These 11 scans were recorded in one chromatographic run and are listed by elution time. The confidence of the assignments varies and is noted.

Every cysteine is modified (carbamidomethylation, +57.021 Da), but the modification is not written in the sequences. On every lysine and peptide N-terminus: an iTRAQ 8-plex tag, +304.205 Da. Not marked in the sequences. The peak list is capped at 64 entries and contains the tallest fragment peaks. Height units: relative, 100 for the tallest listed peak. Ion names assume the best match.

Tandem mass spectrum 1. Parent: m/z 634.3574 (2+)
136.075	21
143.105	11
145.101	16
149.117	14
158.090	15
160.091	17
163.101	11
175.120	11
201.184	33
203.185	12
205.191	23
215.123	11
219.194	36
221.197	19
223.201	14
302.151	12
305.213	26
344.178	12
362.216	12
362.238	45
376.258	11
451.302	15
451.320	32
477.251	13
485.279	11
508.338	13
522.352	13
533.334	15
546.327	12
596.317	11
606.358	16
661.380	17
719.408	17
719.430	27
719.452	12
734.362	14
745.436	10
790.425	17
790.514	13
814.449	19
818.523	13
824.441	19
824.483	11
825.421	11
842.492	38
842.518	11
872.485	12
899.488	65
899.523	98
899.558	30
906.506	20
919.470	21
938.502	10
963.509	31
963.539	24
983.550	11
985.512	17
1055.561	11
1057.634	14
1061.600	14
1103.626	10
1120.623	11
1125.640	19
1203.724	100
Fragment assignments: 158.090 is y1-NH3, 175.120 is y1, 305.213 is intact tag, 362.238 is b1, 606.358 is b3, 719.430 is b4, 745.436 is y7-CH4SO, 790.514 is a5, 818.523 is b5, 842.492 is y8-CH4SO
Best match: GPFLVAM[+15.9949]GR [highly likely]
Molecular formula: C50[13C]7H94N15[15N]O14S
Bonds covered: 5 of 8
Organism: Felis catus

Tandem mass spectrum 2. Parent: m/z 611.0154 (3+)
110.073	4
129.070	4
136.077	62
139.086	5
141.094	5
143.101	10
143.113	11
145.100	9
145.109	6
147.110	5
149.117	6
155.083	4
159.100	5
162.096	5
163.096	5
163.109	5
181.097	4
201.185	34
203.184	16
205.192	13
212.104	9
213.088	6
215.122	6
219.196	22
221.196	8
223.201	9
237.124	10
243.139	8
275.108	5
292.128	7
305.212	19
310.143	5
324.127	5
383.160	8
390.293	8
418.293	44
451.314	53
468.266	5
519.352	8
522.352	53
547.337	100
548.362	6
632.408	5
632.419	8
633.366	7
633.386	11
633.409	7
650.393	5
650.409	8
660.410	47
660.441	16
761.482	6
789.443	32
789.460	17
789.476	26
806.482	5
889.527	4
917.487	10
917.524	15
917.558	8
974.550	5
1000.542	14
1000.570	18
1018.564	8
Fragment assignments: 136.077 is imm(Y), 292.128 is int. YQ, 305.212 is intact tag, 390.293 is a1, 418.293 is b1, 451.314 is y1, 522.352 is y2, 547.337 is b2, 632.419 is a3, 633.386 is y3-NH3, 650.409 is y3, 660.410 is b3, 789.460 is b4, 889.527 is a5, 917.524 is b5, 1000.542 is b6-H2O, 1018.564 is b6
Best match: LELEQTYQAK [almost certain]
Molecular formula: C68[13C]14H135N19[15N]2O25
Bonds covered: 9 of 9
Organism: Felis catus

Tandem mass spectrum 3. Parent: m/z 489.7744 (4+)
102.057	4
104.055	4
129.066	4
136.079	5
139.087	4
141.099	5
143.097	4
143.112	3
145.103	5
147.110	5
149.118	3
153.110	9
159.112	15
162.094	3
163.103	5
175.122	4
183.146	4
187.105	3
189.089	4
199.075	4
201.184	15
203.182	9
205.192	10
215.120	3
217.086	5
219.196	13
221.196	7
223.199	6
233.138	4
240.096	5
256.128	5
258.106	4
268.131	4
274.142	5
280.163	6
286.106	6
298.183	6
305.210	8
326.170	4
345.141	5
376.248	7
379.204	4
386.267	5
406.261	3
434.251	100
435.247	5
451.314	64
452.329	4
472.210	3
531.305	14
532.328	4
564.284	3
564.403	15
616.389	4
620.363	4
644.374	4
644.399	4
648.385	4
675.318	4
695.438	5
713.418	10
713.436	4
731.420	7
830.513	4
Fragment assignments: 104.055 is imm(M), 159.112 is int. SV-CO, 187.105 is int. SV, 240.096 is int. EQ-H2O, 258.106 is int. EQ, 305.210 is intact tag, 345.141 is int. SEQ, 406.261 is a1, 434.251 is b1, 451.314 is y1, 531.305 is b2, 564.403 is y2, 616.389 is a3, 644.399 is b3, 695.438 is y3, 713.418 is b4-H2O, 731.420 is b4
Best match: EPISVSSEQMLK [almost certain]
Molecular formula: C71[13C]14H146N20[15N]2O27S
Bonds covered: 7 of 11
Organism: Felis catus

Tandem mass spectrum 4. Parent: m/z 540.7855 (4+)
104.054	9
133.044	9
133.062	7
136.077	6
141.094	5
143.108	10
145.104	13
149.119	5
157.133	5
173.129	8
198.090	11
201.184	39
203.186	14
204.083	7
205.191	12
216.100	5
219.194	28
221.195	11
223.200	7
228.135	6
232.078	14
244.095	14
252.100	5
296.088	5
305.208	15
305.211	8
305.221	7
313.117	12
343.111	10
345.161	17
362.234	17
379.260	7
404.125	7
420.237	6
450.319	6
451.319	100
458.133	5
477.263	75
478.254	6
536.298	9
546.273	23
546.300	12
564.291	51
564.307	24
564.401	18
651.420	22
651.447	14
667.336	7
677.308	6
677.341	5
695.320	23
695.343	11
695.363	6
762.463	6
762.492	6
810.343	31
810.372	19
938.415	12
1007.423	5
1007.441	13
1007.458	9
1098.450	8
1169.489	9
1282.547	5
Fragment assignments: 104.054 is imm(M), 133.044 is imm(C(cam)), 198.090 is int. QS-H2O, 216.100 is int. QS, 228.135 is int. VQ, 244.095 is int. DQ, 305.211 is intact tag, 345.161 is int. CAL, 362.234 is b1, 404.125 is int. DQC, 451.319 is y1, 477.263 is b2, 536.298 is a3, 546.273 is b3-H2O, 564.291 is b3, 564.401 is y2, 651.447 is y3, 667.336 is a4, 695.343 is b4, 762.463 is y4-NH3, 810.372 is b5, 938.415 is b6, 1098.450 is b7, 1169.489 is b8, 1282.547 is b9
Best match: GDSMDQCALVQSIK [almost certain]
Molecular formula: C76[13C]14H154N24[15N]2O30S2
Bonds covered: 12 of 13
Organism: Felis catus

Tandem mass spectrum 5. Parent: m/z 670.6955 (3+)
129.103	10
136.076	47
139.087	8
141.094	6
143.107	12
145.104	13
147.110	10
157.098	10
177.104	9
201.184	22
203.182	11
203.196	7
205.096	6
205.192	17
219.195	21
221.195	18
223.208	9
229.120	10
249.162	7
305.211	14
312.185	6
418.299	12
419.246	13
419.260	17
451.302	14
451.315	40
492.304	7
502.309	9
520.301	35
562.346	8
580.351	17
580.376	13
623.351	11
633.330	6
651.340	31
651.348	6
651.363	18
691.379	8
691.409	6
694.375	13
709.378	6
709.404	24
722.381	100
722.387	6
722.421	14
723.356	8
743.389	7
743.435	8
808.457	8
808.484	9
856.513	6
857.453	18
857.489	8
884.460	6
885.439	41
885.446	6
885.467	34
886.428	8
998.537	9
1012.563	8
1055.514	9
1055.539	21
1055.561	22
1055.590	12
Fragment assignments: 136.076 is imm(Y), 177.104 is int. GF-CO, 205.096 is int. GF, 229.120 is int. VE, 305.211 is intact tag, 419.260 is b1, 451.315 is y1, 492.304 is a2, 520.301 is b2, 562.346 is y2-H2O, 580.351 is y2, 623.351 is a3, 633.330 is b3-H2O, 651.340 is b3, 691.379 is y3-H2O, 709.404 is y3, 722.381 is b4, 808.484 is y4, 857.453 is a5, 885.446 is b5, 998.537 is b6, 1012.563 is y6, 1055.539 is b7
Best match: NTMAYIGFVEEK [almost certain]
Molecular formula: C77[13C]14H144N20[15N]2O26S
Bonds covered: 11 of 11
Organism: Felis catus

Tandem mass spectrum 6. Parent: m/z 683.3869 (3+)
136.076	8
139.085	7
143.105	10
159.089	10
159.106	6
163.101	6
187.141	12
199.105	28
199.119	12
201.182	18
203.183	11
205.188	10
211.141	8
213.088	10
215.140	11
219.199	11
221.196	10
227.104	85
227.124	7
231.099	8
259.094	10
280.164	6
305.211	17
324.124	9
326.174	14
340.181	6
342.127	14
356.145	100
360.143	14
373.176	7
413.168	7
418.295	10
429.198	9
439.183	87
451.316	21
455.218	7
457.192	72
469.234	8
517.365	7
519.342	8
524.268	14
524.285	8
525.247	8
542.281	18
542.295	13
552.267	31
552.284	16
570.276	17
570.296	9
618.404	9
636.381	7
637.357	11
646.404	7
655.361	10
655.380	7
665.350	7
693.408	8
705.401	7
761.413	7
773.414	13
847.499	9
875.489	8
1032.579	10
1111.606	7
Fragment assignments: 136.076 is imm(Y), 305.211 is intact tag, 418.295 is b1, 451.316 is y1, 519.342 is b2, 618.404 is b3, 1032.579 is b7
Best match: LTVLEGDPYFTGK [highly likely]
Molecular formula: C81[13C]14H150N20[15N]2O27
Bonds covered: 5 of 12
Organism: Felis catus

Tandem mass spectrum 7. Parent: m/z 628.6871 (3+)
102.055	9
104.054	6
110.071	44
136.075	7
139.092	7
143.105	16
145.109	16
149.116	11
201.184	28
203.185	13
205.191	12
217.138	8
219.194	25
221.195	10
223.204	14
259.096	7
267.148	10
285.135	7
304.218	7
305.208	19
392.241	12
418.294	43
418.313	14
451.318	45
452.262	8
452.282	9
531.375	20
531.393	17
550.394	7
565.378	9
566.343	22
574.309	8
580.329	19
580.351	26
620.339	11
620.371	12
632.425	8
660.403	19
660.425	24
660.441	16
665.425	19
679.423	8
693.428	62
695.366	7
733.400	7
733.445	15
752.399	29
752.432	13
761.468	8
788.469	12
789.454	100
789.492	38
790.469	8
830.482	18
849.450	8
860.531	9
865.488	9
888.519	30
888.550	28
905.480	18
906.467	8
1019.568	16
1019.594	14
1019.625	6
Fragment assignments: 102.055 is imm(E), 104.054 is imm(M), 418.294 is b1, 451.318 is y1, 531.375 is b2, 566.343 is y2, 632.425 is a3, 660.425 is b3, 752.399 is y4, 761.468 is a4, 789.454 is b4, 860.531 is a5, 865.488 is y5, 888.550 is b5, 1019.568 is b6
Best match: LIEEVMIGEDK [almost certain]
Molecular formula: C69[13C]14H142N18[15N]2O26S
Bonds covered: 9 of 10
Organism: Felis catus

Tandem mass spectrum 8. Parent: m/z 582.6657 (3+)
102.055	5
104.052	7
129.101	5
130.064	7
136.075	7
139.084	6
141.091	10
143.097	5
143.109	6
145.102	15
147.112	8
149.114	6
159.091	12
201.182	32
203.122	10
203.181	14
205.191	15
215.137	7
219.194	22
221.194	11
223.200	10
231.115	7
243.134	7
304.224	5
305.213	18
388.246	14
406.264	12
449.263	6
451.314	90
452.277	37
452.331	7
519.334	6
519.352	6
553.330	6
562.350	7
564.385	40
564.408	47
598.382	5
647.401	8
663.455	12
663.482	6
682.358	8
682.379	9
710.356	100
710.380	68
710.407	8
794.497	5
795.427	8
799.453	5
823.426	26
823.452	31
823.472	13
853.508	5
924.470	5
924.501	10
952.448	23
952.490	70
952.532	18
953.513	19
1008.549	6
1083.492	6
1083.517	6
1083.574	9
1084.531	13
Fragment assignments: 102.055 is imm(E), 104.052 is imm(M), 451.314 is y1, 452.277 is b1, 553.330 is a2, 564.408 is y2, 663.482 is y3, 682.379 is a3, 710.356 is b3, 794.497 is y4, 823.452 is b4, 952.490 is b5, 1083.517 is b6
Best match: FEELEMVLK [almost certain]
Molecular formula: C66[13C]14H132N16[15N]2O22S
Bonds covered: 7 of 8
Organism: Felis catus

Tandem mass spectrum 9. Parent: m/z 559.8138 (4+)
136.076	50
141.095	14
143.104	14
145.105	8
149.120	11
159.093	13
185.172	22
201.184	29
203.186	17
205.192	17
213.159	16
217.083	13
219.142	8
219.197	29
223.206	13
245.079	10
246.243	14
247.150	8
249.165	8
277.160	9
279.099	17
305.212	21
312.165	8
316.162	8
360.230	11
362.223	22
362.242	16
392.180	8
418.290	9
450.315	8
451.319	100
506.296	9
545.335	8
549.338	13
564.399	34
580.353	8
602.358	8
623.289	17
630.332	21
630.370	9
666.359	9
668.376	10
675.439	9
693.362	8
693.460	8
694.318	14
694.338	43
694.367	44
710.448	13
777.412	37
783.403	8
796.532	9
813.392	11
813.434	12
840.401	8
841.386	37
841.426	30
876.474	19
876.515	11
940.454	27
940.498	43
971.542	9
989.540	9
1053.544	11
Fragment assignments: 136.076 is imm(Y), 305.212 is intact tag, 360.230 is int. FVL, 451.319 is y1, 564.399 is y2, 666.359 is a5, 675.439 is y3-H2O, 694.338 is b5, 841.426 is b6, 940.498 is b7, 971.542 is y5
Best match: GM[+15.9949]GGAFVLVLYDELK [about even]; GM[+15.9949]GGAFVLVLYDEIK [about even]
I/L variants: identical fragment masses.

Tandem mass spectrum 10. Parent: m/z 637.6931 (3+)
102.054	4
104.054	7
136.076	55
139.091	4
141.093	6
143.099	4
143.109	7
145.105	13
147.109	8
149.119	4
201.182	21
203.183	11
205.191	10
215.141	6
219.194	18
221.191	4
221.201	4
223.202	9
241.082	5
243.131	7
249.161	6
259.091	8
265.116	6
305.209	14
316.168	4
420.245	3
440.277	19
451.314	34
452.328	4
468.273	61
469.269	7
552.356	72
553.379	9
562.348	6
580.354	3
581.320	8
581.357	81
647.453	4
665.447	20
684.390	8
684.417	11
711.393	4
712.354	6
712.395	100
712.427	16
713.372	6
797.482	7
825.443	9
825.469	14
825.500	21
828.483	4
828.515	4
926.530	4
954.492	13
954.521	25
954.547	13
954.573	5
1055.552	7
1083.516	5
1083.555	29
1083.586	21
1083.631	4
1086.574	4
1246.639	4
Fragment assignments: 102.054 is imm(E), 104.054 is imm(M), 136.076 is imm(Y), 241.082 is int. EE-H2O, 243.131 is int. IE, 259.091 is int. EE, 305.209 is intact tag, 440.277 is a1, 451.314 is y1, 468.273 is b1, 552.356 is y2, 581.357 is b2, 665.447 is y3, 684.417 is a3, 712.395 is b3, 797.482 is a4, 825.469 is b4, 828.515 is y4, 926.530 is a5, 954.521 is b5, 1083.555 is b6, 1086.574 is y6, 1246.639 is b7
Best match: YLMIEEYLTK [almost certain]
Molecular formula: C75[13C]14H143N17[15N]2O24S
Bonds covered: 9 of 9
Organism: Felis catus

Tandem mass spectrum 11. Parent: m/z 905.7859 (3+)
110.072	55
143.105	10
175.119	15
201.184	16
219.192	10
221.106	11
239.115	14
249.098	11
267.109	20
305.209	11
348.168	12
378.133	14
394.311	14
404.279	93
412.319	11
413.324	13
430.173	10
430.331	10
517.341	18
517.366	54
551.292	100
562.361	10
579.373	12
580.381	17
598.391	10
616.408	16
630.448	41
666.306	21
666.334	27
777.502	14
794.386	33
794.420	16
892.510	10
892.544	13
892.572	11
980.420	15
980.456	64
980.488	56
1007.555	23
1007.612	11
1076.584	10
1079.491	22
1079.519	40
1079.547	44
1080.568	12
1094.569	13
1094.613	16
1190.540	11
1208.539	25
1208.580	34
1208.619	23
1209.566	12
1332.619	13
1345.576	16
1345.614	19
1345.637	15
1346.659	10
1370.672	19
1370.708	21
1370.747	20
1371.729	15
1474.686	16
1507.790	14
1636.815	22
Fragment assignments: 110.072 is imm(H), 175.119 is y1, 239.115 is int. EH-CO, 249.098 is int. EH-H2O, 267.109 is int. EH, 404.279 is b1, 430.173 is int. WQD, 517.366 is b2, 551.292 is y5, 630.448 is b3, 777.502 is b4, 794.386 is y7, 892.544 is b5, 980.456 is y8, 1007.555 is b6, 1076.584 is b7-H2O, 1079.519 is y9, 1094.613 is b7, 1190.540 is y10-H2O, 1208.580 is y10, 1345.637 is y11, 1370.708 is b9, 1474.686 is y12, 1507.790 is b10, 1636.815 is b11
Best match: VLIFDDSFEHEVWQDAASFR [almost certain]
Molecular formula: C118[13C]7H179N30[15N]O37
Bonds covered: 15 of 19
Organism: Felis catus

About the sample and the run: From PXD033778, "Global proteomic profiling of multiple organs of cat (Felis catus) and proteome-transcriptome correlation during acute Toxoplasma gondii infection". Organism: Felis catus. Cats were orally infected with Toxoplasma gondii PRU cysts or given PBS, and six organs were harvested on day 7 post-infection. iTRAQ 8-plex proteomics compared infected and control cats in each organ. Recorded for this sample: time: 7 days post-infection. The sample was digested using trypsin. Measurements were performed with TripleTOF 5600 as the instrument.